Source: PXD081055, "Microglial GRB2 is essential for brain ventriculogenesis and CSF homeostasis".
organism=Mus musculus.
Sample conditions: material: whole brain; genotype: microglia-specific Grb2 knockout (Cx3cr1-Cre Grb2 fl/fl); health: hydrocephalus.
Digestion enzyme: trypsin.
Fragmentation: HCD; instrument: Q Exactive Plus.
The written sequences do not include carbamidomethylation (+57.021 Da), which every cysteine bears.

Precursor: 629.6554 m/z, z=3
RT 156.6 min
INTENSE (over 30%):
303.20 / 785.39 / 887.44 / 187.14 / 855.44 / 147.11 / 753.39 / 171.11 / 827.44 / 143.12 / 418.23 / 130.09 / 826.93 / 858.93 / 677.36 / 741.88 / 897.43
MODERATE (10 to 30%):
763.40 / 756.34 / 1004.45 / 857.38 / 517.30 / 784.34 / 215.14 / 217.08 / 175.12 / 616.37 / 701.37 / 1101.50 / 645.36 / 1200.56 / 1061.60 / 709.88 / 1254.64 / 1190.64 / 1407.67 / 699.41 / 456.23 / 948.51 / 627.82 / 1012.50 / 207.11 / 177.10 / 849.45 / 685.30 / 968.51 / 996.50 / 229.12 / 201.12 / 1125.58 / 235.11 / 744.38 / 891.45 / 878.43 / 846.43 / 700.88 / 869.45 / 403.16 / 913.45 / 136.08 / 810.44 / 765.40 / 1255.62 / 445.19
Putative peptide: LGFSEVELVQM(ox)VVDGVK with a sodium ion in place of a proton (+21.982 Da) (unlocalised)
Reliability: 90%
Taxon: Mus musculus; Measured neutral mass: 1885.944 Da
Peak annotations:
* 303.20 = y3
* 785.39 = y14++
* 887.44 = y16++
* 855.44 = y16-CH4SO++
* 147.11 = y1
* 753.39 = y14-CH4SO++
* 171.11 = b2
* 143.12 = a2
* 418.23 = y4
* 130.09 = y1-NH3
* 826.93 = y15-CH4SO++
* 858.93 = y15++
* 677.36 = y12++
* 741.88 = y13++
* 897.43 = b8
* 763.40 = y7
* 517.30 = y5
* 784.34 = b7
* 217.08 = int(SE)
* 616.37 = y6
* 645.36 = y12-CH4SO++
* 709.88 = y13-CH4SO++
* 1254.64 = y11
* 1190.64 = y11-CH4SO
* 627.82 = y11++
* 207.11 = int(FS-CO)
* 996.50 = b9
* 229.12 = int(EV)
* 201.12 = int(EV-CO)
* 235.11 = int(FS)
* 891.45 = y8
* 878.43 = y16-H2O++